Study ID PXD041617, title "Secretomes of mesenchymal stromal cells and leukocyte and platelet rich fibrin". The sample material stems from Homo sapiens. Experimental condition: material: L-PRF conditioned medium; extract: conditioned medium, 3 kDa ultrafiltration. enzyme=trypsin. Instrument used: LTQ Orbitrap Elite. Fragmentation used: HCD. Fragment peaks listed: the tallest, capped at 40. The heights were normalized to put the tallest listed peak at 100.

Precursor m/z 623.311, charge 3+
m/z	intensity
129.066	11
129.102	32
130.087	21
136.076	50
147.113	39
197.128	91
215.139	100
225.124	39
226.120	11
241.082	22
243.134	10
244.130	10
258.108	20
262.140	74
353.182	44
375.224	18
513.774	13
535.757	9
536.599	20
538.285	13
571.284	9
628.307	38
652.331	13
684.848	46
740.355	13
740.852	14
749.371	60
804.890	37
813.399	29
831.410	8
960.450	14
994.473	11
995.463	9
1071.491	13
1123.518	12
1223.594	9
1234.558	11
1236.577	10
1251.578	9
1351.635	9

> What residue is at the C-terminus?
That is lysine (K).

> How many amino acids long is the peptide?
Number of residues: 15.

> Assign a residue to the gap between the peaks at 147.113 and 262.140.
That is a gap of 115.027, so it matches aspartate (D) (residue mass 115.027).

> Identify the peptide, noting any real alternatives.
ELQELNDRFANYIDK
Est. probability: 0.99

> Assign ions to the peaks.
mz,ion
215.139,a2
262.140,y2
749.371,y12++
136.076,Imm-Y
684.848,y11++
353.182,b3-H2O
225.124,b2-H2O
147.113,y1
628.307,y10++
804.890,y13-NH3++
129.102,y1-H2O
813.399,y13++
130.087,y1-NH3
258.108,internal QE
375.224,y3
740.852,y12-NH3++
513.774,y8++
652.331,y5
538.285,y4
244.130,y2-H2O
243.134,b2
571.284,y9++